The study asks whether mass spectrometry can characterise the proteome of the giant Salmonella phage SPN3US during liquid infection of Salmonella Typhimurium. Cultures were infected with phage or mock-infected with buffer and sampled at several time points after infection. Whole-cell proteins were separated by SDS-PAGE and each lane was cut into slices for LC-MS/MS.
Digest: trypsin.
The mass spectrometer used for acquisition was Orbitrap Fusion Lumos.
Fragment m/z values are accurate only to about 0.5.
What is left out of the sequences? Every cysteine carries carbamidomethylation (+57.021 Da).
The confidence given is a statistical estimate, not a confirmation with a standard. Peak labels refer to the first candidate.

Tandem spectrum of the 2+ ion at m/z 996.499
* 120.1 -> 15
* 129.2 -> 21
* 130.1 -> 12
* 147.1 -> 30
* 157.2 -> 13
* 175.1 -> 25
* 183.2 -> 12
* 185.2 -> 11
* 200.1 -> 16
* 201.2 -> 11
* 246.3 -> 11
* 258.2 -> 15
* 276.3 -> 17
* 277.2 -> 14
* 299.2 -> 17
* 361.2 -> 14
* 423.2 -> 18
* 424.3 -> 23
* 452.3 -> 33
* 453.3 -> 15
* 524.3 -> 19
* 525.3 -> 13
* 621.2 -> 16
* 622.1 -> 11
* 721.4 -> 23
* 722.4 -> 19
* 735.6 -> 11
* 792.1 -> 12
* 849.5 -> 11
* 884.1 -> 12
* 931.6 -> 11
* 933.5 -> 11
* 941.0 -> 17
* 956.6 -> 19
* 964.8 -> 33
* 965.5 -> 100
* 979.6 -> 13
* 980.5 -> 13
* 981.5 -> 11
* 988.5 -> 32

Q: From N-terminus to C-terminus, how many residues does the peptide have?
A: 17 residues long.

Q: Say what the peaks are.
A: y1 at 147.1 | y2 at 276.3 | y3 at 423.2 | y4 at 524.3 | b4 at 452.3 | b7 at 721.4 | b8 at 849.5 | y2-H2O at 258.2 | a4 at 424.3 | a1 or y1-H2O at 129.2 | Imm-F at 120.1

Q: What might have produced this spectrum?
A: RPVVPGDQMIM(ox)EVTFEK
Confidence in the match: very likely
Alternatives: RPVVPGDQM(ox)IMEVTFEK (long shot)

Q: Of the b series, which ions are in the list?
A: b4, b7 and b8.

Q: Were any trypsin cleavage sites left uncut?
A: No, none.